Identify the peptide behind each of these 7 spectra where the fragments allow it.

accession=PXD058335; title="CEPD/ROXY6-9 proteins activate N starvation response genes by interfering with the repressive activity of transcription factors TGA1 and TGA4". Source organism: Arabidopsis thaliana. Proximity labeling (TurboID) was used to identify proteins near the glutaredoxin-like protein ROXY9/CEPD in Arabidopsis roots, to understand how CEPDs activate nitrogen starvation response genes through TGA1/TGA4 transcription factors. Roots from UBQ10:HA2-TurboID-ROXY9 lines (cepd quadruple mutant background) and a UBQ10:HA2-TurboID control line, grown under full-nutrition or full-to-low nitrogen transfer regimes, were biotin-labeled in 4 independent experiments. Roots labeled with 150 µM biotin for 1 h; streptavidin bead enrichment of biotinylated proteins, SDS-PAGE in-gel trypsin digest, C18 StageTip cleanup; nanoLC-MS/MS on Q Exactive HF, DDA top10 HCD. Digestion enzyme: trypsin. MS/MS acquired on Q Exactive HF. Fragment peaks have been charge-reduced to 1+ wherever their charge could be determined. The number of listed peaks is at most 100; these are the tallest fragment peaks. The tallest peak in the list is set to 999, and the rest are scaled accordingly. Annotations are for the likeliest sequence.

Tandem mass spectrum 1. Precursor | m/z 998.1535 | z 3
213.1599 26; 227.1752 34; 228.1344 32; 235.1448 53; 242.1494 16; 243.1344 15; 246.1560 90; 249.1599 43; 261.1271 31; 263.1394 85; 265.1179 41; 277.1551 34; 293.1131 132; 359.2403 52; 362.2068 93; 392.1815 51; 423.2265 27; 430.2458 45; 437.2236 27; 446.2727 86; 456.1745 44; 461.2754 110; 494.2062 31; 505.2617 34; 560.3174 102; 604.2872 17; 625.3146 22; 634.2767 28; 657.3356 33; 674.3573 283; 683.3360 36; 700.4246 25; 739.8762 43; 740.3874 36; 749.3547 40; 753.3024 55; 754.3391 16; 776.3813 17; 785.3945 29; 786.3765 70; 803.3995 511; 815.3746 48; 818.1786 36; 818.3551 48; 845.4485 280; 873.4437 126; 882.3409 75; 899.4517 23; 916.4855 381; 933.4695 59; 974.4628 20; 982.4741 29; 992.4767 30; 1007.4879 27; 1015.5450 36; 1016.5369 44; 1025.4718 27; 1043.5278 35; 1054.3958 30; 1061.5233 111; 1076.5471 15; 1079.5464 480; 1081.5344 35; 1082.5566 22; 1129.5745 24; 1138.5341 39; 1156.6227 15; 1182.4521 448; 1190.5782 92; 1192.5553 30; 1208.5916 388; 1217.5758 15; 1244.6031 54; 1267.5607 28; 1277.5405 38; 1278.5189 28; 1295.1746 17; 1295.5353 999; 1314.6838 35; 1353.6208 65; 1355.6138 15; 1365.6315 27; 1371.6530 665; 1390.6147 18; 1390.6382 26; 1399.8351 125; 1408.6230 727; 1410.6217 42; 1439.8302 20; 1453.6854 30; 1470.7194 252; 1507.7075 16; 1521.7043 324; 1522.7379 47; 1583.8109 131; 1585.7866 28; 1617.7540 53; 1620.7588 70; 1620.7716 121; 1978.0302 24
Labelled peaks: 213.1599 [LV internal] | 227.1752 [LL internal] | 235.1448 [VY-28 internal] | 242.1494 [QL internal] | 243.1344 [LE internal] | 246.1560 [y2] | 249.1599 [a2] | 263.1394 [VY internal] | 265.1179 [YE-28 internal] | 277.1551 [b2] | 293.1131 [YE internal] | 359.2403 [y3] | 392.1815 [VYE internal] | 446.2727 [y4] | 456.1745 [YEY internal] | 494.2062 [b4] | 505.2617 [LVYE internal] | 560.3174 [y5] | 657.3356 [y6-17] | 674.3573 [y6] | 753.3024 [b6] | 785.3945 [y7-18] | 786.3765 [y7-17] | 803.3995 [y7] | 882.3409 [b7] | 899.4517 [y8-17] | 916.4855 [y8] | 1054.3958 [b9] | 1079.5464 [y9] | 1182.4521 [b10] | 1190.5782 [y10-18] | 1208.5916 [y10] | 1277.5405 [b11-18] | 1278.5189 [b11-17] | 1295.5353 [b11] | 1371.6530 [y11] | 1390.6147 [b12-18] | 1408.6230 [b12] | 1453.6854 [y12-17] | 1470.7194 [y12] | 1521.7043 [b13] | 1583.8109 [y13] | 1620.7716 [b14]
Best candidate: LYGC[Carbamidomethyl]C[Carbamidomethyl]VEGDQLLLVYEYLENNSLAR as its M+1 isotope (confident)

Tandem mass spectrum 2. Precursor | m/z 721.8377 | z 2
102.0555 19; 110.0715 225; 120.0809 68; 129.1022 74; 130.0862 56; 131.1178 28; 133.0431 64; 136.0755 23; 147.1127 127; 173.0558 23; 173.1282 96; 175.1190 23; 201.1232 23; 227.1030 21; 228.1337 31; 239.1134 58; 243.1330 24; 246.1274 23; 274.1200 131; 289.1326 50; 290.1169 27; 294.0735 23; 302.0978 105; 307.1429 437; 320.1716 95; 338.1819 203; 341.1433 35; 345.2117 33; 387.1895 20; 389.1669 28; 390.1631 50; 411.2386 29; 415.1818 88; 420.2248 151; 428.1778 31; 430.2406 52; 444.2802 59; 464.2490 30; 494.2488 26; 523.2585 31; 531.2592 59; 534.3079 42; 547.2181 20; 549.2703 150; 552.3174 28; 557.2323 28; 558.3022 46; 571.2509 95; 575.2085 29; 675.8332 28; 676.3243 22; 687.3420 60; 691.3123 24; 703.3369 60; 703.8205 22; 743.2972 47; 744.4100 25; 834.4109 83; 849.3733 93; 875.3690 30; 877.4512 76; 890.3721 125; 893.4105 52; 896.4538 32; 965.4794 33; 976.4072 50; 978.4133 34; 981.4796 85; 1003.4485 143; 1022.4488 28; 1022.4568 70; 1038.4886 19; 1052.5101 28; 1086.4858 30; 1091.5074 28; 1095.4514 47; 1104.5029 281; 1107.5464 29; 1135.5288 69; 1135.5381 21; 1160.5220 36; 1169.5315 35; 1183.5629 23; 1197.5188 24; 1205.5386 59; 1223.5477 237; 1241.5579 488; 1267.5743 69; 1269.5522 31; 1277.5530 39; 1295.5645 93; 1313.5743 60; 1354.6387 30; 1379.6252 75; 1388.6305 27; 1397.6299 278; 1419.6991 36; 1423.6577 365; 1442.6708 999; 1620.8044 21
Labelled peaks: 102.0555 [imm. E] | 120.0809 [imm. F] | 129.1022 [y1-18] | 130.0862 [y1-17] | 133.0431 [imm. C(cam)] | 147.1127 [y1] | 289.1326 [y2-18] | 290.1169 [y2-17] | 307.1429 [y2] | 420.2248 [y3] | 531.2592 [y4-18] | 549.2703 [y4] | 893.4105 [b7] | 1022.4568 [b8] | 1052.5101 [y8] | 1107.5464 [a9] | 1135.5381 [b9] | 1267.5743 [a10] | 1277.5530 [b10-18] | 1295.5645 [b10]
Best candidate: QFNIQFDEIC[Carbamidomethyl]K as its M+1 isotope (probable)

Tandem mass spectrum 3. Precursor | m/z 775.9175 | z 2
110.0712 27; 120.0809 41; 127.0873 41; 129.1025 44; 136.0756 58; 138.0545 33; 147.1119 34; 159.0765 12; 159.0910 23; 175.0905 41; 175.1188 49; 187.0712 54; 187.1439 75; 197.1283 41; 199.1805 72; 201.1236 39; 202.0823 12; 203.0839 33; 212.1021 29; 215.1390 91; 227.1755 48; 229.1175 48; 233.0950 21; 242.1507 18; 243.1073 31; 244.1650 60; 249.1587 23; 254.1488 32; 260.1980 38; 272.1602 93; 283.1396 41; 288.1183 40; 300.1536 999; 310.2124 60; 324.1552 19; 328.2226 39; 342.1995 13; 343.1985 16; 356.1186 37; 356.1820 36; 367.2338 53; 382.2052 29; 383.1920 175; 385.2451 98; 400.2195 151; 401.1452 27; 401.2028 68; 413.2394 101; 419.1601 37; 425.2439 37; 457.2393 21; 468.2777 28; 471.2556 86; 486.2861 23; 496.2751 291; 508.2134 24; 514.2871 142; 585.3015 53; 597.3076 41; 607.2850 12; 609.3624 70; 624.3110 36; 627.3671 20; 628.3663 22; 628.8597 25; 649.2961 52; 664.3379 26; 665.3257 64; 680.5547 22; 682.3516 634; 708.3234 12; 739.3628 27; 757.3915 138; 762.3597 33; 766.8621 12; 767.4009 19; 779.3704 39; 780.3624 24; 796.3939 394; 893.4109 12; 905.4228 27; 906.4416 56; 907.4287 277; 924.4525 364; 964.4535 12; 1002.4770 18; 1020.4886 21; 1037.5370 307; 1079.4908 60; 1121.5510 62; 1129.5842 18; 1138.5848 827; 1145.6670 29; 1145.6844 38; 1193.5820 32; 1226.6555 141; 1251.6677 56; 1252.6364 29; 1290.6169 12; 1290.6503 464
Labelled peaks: 129.1025 [y1-18] | 147.1119 [y1] | 159.0765 [a2] | 187.0712 [b2] | 187.1439 [IT-28 internal] | 197.1283 [IT-18 internal] | 199.1805 [LI-28 internal] | 201.1236 [DL-28 internal] | 212.1021 [NP internal] | 215.1390 [IT internal] | 227.1755 [LI internal] | 229.1175 [DL internal] | 242.1507 [IQ internal] | 243.1073 [QN internal] | 272.1602 [a3] | 283.1396 [y3-18] | 300.1536 [b3] | 310.2124 [LIT-18 internal] | 328.2226 [LIT internal] | 342.1995 [DLI internal] | 343.1985 [TIQ internal] | 382.2052 [y4-18] | 383.1920 [y4-17] | 385.2451 [a4] | 400.2195 [y4] | 413.2394 [b4] | 457.2393 [TIQN internal] | 471.2556 [y5] | 496.2751 [b5-18] | 514.2871 [b5] | 585.3015 [y6] | 609.3624 [b6-18] | 627.3671 [b6] | 664.3379 [y7-18] | 665.3257 [y7-17] | 682.3516 [y7] | 767.4009 [parent-17^2+] | 779.3704 [y8-17] | 796.3939 [y8] | 906.4416 [y9-18] | 907.4287 [y9-17] | 924.4525 [y9] | 1037.5370 [y10] | 1121.5510 [y11-17] | 1138.5848 [y11] | 1251.6677 [y12]
Best candidate: ADLITIQNPNAVD[Dehydrated]GK (probable)

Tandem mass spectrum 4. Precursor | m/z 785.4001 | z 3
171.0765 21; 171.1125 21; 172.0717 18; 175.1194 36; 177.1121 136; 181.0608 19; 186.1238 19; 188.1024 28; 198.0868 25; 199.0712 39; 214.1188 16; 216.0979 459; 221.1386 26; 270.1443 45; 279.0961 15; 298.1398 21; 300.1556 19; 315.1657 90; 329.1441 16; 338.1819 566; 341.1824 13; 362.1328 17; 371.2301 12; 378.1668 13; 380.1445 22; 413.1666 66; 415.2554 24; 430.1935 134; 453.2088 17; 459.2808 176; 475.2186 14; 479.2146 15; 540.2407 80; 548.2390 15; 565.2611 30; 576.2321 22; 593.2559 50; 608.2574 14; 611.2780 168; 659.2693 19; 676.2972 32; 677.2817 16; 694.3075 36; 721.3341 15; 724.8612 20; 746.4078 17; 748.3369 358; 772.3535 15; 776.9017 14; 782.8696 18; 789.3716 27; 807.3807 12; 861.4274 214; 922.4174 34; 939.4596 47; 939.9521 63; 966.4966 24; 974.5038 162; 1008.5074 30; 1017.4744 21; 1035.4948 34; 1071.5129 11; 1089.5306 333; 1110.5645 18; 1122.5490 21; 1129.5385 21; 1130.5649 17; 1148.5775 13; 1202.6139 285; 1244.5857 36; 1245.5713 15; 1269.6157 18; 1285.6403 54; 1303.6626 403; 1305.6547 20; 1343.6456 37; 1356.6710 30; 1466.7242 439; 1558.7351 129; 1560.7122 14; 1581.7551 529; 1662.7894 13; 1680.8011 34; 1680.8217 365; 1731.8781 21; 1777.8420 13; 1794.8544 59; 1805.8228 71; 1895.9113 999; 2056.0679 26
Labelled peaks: 175.1194 [y1] | 186.1238 [NV-28 internal] | 188.1024 [TN-28 internal] | 198.0868 [TN-18 internal] | 214.1188 [NV internal] | 216.0979 [TN internal] | 279.0961 [DY internal] | 300.1556 [b3] | 315.1657 [TNV internal] | 329.1441 [NVD internal] | 338.1819 [y2] | 362.1328 [DYT-18 internal] | 378.1668 [VDY internal] | 380.1445 [DYT internal] | 430.1935 [TNVD internal] | 453.2088 [y3] | 479.2146 [VDYT internal] | 540.2407 [y4] | 611.2780 [y5] | 724.8612 [y12-18^2+] | 748.3369 [y6] | 782.8696 [y13-17^2+] | 861.4274 [y7] | 939.4596 [y16-18^2+] | 939.9521 [y16-17^2+] | 974.5038 [y8] | 1071.5129 [y9-18] | 1089.5306 [y9] | 1202.6139 [y10] | 1303.6626 [y11] | 1466.7242 [y12] | 1581.7551 [y13] | 1680.8217 [y14] | 1777.8420 [y15-17] | 1794.8544 [y15] | 1895.9113 [y16]
Best candidate: GEIRTNVDYTIDLLHASDYR as its M+3 isotope (confident)

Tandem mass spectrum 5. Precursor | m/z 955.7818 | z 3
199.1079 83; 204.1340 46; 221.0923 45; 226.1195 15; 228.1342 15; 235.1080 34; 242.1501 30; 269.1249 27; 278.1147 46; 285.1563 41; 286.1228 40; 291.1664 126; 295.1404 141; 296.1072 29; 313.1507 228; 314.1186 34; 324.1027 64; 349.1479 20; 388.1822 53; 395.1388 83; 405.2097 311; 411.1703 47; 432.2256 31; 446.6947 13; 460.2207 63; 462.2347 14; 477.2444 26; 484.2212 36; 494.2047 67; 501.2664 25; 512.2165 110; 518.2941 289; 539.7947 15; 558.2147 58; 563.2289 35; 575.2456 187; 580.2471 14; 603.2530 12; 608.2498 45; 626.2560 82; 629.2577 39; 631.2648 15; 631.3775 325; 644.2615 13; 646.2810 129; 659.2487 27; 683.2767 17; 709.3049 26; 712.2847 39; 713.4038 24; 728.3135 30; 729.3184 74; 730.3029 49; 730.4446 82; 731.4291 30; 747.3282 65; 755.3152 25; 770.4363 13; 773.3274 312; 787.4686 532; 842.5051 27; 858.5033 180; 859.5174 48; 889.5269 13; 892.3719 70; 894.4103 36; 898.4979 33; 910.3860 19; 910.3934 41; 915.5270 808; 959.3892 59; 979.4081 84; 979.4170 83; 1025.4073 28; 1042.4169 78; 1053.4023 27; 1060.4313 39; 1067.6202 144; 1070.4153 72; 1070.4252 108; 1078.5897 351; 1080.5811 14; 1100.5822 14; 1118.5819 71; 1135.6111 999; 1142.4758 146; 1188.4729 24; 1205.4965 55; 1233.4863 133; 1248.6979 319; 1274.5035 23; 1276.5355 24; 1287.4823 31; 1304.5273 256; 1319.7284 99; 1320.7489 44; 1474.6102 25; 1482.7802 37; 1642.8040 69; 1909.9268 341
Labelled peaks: 199.1079 [PT internal] | 204.1340 [y2] | 221.0923 [GY internal] | 228.1342 [LN internal] | 235.1080 [YA internal] | 242.1501 [ALG internal] | 278.1147 [GYG internal] | 285.1563 [GAGV internal] | 286.1228 [a3] | 291.1664 [y3] | 295.1404 [PTN-18 internal] | 296.1072 [b3-18] | 313.1507 [PTN internal] | 314.1186 [b3] | 324.1027 [YC[Carbamidomethyl] internal] | 349.1479 [GYGA internal] | 388.1822 [y4-17] | 395.1388 [C[Carbamidomethyl]YA internal] | 405.2097 [y4] | 411.1703 [b4] | 460.2207 [PTNF internal] | 484.2212 [a5] | 494.2047 [b5-18] | 501.2664 [y5-17] | 512.2165 [b5] | 518.2941 [y5] | 539.7947 [y11^2+] | 575.2456 [PTNFD internal] | 608.2498 [b6-18] | 626.2560 [b6] | 631.3775 [y6] | 646.2810 [PTNFDA internal] | 730.4446 [y7] | 755.3152 [b7-18] | 770.4363 [y8-17] | 773.3274 [b7] | 787.4686 [y8] | 858.5033 [y9] | 898.4979 [y10-17] | 915.5270 [y10] | 959.3892 [b9] | 1042.4169 [b10-18] | 1060.4313 [b10] | 1078.5897 [y11] | 1118.5819 [y12-17] | 1135.6111 [y12] | 1205.4965 [b11-18] | 1248.6979 [y13] | 1319.7284 [y14] | 1482.7802 [y15] | 1642.8040 [y16]
Best candidate: C[Pyro-carbamidomethyl]GLPTNFDATYC[Carbamidomethyl]YALGYGAGVLLNSGK (likely)

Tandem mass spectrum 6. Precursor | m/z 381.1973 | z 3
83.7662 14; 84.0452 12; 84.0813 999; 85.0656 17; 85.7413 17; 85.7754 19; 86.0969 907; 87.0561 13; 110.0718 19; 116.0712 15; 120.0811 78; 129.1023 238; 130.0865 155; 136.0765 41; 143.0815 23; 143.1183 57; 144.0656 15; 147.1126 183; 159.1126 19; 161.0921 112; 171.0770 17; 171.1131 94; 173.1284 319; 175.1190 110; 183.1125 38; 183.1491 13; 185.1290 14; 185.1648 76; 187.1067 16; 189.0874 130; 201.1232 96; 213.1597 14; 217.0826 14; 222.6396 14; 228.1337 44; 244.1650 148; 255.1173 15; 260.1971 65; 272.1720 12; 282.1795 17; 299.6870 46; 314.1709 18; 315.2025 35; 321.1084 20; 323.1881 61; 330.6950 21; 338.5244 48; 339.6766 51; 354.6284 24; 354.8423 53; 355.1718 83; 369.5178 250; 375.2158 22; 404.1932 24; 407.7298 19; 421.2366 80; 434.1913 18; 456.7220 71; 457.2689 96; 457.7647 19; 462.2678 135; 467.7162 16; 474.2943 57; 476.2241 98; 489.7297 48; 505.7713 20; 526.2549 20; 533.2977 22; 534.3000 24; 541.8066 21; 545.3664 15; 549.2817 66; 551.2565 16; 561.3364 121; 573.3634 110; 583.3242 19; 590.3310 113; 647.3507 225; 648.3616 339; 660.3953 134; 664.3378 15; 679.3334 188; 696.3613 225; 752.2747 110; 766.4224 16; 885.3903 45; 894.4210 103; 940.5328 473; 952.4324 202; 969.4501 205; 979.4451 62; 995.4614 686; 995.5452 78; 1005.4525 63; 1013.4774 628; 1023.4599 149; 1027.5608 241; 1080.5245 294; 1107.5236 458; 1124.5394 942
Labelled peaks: 84.0452 [imm. E-18] | 84.0813 [imm. K-17] | 86.0969 [imm. L/I] | 129.1023 [y1-18] | 130.0865 [y1-17] | 147.1126 [y1] | 255.1173 [y4-17^2+] | 260.1971 [y2] | 339.6766 [y6-18^2+] | 456.7220 [y8^2+] | 489.7297 [b9-17^2+] | 526.2549 [y4] | 679.3334 [y6-17] | 696.3613 [y6] | 752.2747 [b7-17] | 894.4210 [y8-18] | 1013.4774 [y9]
Best candidate: KTSEAVDILK plus a calcium ion in place of two protons (+37.947 Da), site not determined (probable)

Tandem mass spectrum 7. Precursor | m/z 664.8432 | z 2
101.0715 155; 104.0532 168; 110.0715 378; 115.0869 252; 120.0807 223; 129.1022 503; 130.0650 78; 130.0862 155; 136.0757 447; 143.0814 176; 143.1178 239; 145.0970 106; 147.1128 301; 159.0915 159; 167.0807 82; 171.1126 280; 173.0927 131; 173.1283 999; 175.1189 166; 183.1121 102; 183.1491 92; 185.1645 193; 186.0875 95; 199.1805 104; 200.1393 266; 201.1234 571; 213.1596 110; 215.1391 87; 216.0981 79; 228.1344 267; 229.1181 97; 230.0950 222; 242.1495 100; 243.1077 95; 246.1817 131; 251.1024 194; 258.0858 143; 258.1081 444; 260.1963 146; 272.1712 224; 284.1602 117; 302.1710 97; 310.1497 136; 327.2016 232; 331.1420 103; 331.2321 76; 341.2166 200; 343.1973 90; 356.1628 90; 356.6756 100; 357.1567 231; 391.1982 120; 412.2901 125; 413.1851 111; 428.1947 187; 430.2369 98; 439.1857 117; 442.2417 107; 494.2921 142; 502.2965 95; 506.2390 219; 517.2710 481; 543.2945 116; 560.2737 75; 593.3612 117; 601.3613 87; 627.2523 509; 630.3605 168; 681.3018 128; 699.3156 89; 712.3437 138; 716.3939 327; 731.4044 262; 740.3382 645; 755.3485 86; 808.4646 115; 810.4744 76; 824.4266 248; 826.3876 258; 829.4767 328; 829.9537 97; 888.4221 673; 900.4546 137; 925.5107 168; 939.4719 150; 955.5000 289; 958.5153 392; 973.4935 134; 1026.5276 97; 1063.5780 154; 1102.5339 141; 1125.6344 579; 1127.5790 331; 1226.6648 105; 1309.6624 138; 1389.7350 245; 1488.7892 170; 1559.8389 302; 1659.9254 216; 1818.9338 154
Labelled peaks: 101.0715 [a1] | 104.0532 [imm. M] | 175.1189 [y1] | 242.1495 [b2] | 272.1712 [y2] | 356.1628 [b3-17] | 413.1851 [b4-17] | 430.2369 [y4] | 517.2710 [y5] | 630.3605 [y6] | 681.3018 [b7-18] | 699.3156 [b7] | 731.4044 [y7] | 824.4266 [y8-18]
Best candidate: QIMGGQ[Ammonia-loss]TISGTPR (unlikely); or Q[Ammonia-loss]IMGGQTISGTPR (unlikely)